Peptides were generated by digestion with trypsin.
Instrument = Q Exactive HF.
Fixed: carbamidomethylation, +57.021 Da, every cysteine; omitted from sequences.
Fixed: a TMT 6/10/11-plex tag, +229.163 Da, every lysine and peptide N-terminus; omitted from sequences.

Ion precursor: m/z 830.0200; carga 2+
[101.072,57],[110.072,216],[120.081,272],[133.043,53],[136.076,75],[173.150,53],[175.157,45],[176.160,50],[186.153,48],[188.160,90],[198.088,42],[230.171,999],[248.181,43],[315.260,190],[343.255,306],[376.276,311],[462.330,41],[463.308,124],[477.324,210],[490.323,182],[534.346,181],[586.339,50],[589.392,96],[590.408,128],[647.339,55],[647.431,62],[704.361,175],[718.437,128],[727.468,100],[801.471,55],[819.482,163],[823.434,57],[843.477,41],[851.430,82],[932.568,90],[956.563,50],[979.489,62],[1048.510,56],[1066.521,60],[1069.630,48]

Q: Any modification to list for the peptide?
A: None to report.

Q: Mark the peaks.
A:
  376.276 y1
  477.324 y2
  590.408 y3
  727.468 y4
  343.255 b1
  490.323 b2
  589.392 b3
  718.437 b4
  819.482 b5
  932.568 b6
  1069.630 b7
  801.471 b5-H2O
  315.260 a1
  462.330 a2
  110.072 imm(H)
  120.081 imm(F)
  230.171 whole tag

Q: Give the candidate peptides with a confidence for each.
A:
1. LFVETLHITK (99%)

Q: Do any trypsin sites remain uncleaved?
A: Zero missed sites.